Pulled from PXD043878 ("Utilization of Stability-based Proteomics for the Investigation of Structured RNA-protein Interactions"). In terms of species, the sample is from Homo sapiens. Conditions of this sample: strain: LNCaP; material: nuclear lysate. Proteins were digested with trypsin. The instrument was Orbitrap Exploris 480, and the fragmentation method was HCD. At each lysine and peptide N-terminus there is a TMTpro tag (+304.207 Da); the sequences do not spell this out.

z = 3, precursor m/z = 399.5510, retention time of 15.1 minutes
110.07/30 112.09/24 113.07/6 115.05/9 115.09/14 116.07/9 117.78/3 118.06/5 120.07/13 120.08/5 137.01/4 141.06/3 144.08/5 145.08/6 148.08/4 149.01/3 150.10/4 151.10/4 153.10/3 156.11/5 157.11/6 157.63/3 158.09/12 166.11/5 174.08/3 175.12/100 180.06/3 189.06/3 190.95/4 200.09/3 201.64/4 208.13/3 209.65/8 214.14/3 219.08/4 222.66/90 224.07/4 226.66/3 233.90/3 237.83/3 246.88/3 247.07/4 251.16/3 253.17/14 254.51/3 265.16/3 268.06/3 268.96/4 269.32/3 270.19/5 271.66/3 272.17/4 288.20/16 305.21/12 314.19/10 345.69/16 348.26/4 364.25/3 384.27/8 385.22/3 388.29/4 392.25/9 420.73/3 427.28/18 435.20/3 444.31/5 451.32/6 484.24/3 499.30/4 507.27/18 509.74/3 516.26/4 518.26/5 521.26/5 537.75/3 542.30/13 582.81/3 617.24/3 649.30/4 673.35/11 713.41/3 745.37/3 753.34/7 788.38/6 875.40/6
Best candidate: SDMDLRR [0.98]
Mods: only the fixed ones
Error: +0.6 ppm
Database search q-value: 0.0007
Neutral mass: 1195.631 Da
Order not fixed by the main ion series: M3-D4
Labelled peaks:
m/z 112.09: immonium R-17
m/z 157.11: y1-18
m/z 158.09: y1-17
m/z 166.11: y2^2+
m/z 175.12: y1
m/z 214.14: y3-17^2+
m/z 219.08: internal DM-28
m/z 222.66: y3^2+
m/z 247.07: internal DM
m/z 270.19: internal LR
m/z 271.66: y4-17^2+
m/z 305.21: intact tag
m/z 314.19: y2-17
m/z 345.69: y5^2+
m/z 364.25: a1
m/z 385.22: internal DLR
m/z 392.25: b1
m/z 427.28: y3-17
m/z 444.31: y3
m/z 507.27: b2
m/z 516.26: internal MDLR
m/z 542.30: y4-17
m/z 673.35: y5-17
m/z 753.34: b4
m/z 788.38: y6-17